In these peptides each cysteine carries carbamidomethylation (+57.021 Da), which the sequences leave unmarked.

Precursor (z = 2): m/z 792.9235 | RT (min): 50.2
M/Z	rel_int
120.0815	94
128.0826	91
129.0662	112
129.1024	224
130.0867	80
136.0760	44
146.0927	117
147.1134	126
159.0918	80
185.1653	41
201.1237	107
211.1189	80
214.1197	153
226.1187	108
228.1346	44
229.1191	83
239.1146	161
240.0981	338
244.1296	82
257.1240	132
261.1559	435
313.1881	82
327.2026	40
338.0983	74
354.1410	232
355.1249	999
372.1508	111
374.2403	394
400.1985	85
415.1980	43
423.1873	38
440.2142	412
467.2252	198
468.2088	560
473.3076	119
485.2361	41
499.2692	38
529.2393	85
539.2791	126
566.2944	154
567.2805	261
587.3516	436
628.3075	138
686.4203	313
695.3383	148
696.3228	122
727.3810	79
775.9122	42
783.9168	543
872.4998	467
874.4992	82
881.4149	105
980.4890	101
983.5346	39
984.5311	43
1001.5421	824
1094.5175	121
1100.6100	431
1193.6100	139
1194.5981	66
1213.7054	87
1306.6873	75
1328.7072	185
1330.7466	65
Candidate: QQDLVEWVNVLNK
Confidence: 99%
Calculated monoisotopic mass: 1583.8308 Da
Error: +1.1 ppm
Explained intensity: 81%
Bond coverage: 11 of 12
Measured neutral mass: 1583.832 Da
Residues the ladder does not order: none
Fragment assignments: 355.1249 b3-NH3+; 1001.5421 y8+; 468.2088 b4-NH3+; 783.9168 prec-H2O++; 872.4998 y7+; 587.3516 y5+; 261.1559 y2+; 1100.6100 y9+; 374.2403 y3+; 240.0981 b2-NH3+; 686.4203 y6+; 567.2805 b5-NH3+; 354.1410 b3-H2O+; 129.1024 y1-H2O+; 467.2252 b4-H2O+; 239.1146 b2-H2O+; 566.2944 b5-H2O+; 214.1197 int(VN); 695.3383 b6-H2O+; 257.1240 b2+; 147.1134 y1+; 696.3228 b6-NH3+; 1094.5175 b9-H2O+; 473.3076 y4+; 372.1508 b3+; 201.1237 int(DL-CO); 881.4149 b7-H2O+; 980.4890 b8-H2O+; 1213.7054 y10+; 529.2393 int(EWVN); 400.1985 int(WVN); 229.1191 int(DL); 244.1296 y2-NH3+; 313.1881 int(VNV); 159.0918 imm(W); 130.0867 y1-NH3+; 1306.6873 b11-H2O+; 228.1346 int(LN); 415.1980 int(VEW); 984.5311 y8-H2O+ isotope; 485.2361 b4+; 327.2026 int(NVL); 983.5346 y8-H2O+; 499.2692 int(WVNV)

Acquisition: The material is from Homo sapiens. Peptides were fragmented with HCD.